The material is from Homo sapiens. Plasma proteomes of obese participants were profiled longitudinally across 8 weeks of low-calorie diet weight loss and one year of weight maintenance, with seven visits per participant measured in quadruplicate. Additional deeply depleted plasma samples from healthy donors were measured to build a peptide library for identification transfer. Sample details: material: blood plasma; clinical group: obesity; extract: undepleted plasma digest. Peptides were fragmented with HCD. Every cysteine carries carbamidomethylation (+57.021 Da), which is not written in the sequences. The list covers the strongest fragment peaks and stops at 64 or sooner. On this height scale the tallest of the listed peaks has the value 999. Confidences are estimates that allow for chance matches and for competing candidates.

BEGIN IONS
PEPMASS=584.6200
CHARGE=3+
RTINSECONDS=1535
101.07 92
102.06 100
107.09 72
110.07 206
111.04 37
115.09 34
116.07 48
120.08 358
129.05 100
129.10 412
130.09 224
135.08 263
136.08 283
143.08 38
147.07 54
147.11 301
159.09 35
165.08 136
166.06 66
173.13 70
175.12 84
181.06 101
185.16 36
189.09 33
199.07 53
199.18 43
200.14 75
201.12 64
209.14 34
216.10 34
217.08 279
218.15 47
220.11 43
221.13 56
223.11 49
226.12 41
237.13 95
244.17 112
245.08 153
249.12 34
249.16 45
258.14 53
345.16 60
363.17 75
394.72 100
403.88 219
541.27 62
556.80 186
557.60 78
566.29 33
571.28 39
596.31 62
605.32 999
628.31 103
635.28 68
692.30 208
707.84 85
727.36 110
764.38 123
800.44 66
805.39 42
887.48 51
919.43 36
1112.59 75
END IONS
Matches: {"(ac)-QQDEPPQSPWDRVK": "90%"}
PTMs: acetylation on the N-terminus
Molecular formula: C76H114N22O26
Theoretical neutral mass: 1750.8275 Da
Cleavages seen: 6 of 13
Source protein: Apolipoprotein A-I (APOA1, P02647)
Residues: 23-36
Taxon: Homo sapiens
Precursor neutral mass: 1750.838 Da
Assignments: 101.07 = imm(Q); 102.06 = imm(E); 129.10 = y1-H2O; 130.09 = y1-NH3; 143.08 = a1; 147.11 = y1; 159.09 = imm(W); 556.80 = y9++; 596.31 = y10-H2O++; 605.32 = y10++; 727.36 = y12++; 800.44 = y6; 887.48 = y7; 1112.59 = y9